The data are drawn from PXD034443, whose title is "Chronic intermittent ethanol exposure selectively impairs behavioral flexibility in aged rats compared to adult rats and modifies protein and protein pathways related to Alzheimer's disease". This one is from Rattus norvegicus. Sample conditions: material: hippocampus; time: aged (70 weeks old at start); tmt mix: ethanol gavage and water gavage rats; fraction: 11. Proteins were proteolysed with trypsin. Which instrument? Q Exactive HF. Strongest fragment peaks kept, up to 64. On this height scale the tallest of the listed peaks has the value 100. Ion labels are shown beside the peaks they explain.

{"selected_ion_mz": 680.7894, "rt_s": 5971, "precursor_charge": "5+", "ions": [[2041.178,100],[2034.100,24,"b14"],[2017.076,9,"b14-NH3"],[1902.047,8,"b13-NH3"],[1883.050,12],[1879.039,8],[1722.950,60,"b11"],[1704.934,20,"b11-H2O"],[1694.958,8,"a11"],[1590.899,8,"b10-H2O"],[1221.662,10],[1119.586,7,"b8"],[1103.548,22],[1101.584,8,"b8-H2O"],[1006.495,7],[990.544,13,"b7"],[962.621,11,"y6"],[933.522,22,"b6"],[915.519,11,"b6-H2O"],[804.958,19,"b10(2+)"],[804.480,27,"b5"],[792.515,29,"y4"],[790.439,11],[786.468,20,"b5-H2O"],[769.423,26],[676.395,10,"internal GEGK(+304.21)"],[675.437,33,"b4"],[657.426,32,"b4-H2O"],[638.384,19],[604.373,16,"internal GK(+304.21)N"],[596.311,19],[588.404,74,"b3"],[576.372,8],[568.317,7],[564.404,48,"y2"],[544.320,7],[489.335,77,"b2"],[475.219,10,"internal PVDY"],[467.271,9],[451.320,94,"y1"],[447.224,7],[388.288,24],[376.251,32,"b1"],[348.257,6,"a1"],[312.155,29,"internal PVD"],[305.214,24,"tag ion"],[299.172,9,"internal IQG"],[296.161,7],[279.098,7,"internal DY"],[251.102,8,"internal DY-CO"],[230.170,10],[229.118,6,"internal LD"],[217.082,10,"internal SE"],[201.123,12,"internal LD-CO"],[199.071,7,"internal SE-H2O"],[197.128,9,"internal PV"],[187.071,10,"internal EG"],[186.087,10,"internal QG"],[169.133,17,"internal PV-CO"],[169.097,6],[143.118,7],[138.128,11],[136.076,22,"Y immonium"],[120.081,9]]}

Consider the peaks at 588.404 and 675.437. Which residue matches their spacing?
Here the gap is 87.033, a match for serine (S) with its residue mass of 87.032.

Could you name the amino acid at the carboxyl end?
It is lysine (K).

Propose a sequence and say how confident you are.
(+304.21)-ALVSEEGEGK(+304.21)NPVDYIQGLLDLK(+304.21)
Assignment confidence: near certain, 99%